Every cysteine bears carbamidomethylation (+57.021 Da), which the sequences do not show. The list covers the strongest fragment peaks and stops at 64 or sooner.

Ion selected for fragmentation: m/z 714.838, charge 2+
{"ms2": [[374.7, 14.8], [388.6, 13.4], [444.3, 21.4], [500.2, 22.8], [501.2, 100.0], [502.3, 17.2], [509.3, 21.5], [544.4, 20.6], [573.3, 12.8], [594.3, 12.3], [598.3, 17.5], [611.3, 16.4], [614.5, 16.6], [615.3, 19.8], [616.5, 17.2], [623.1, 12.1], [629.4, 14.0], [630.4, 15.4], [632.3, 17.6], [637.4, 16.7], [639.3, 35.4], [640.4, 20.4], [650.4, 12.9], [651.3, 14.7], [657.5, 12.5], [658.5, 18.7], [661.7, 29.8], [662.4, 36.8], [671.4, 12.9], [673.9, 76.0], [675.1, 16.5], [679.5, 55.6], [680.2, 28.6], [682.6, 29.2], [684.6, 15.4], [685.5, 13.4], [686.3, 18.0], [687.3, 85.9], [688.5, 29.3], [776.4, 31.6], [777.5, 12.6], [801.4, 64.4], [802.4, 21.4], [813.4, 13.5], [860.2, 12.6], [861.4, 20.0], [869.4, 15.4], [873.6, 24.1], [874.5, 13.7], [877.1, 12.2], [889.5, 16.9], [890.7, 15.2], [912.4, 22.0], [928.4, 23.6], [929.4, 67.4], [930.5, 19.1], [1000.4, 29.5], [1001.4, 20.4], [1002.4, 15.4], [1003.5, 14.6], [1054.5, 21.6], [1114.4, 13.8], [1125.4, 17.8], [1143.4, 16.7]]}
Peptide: LSNNAQNWGMQR(+10)
Chance of being right: 99%
Mods: a heavy SILAC label on R12 | Calculated mass: 1427.6603 Da | Cleavages seen: 8 of 11 | Species: Homo sapiens | Order not shown by the fragments: S2-N3, M10-R12
Identified fragments:
  501.2 y4
  687.3 y5
  929.4 y7
  801.4 y6
  1000.4 y8
  688.5 y5 13C
  928.4 b8
  500.2 b5
  912.4 y7-NH3
  802.4 y6 13C
  444.3 y3
  1001.4 y8 13C
  930.5 y7 13C
  658.5 y11++
  502.3 y4 13C
  1114.4 y9

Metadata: Sample: Homo sapiens. The proteins underwent trypsin digestion. Fragment spectra were generated by CID and measured on LTQ Orbitrap Velos. The fragment scans are low resolution (about ±0.5 m/z).